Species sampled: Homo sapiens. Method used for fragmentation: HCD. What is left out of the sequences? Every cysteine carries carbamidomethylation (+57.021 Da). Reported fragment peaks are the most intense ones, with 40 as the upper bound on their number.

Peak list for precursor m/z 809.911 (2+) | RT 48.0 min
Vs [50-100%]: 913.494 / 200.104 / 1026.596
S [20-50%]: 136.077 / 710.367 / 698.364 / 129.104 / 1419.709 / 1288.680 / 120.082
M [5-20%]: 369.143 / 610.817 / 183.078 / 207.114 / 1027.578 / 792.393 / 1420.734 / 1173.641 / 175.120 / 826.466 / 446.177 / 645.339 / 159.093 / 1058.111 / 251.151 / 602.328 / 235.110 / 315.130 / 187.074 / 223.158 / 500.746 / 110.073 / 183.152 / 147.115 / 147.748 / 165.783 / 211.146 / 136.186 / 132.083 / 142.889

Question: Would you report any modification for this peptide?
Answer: None to report.

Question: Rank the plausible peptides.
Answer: AQMDFISKNFVYR
P(correct): 0.99

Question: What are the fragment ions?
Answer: 120.082 = F immonium | 136.077 = Y immonium | 175.120 = y1 | 183.078 = b2-17 | 200.104 = b2 | 446.177 = b4 | 698.364 = y5 | 710.367 = y11^2+ | 826.466 = y6 | 913.494 = y7 | 1026.596 = y8 | 1173.641 = y9 | 1288.680 = y10 | 1419.709 = y11

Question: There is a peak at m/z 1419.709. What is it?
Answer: The signal at m/z 1419.709 corresponds to y11, namely the last 11 residues (MDFISKNFVYR), charge 1+.

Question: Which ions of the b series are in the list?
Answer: b2 and b4.

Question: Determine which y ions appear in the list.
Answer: y1, y5, y6, y7, y8, y9, y10 and y11.

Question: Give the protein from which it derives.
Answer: tRNA wybutosine-synthesizing protein 5 (TYW5, A2RUC4), residues 66 to 78.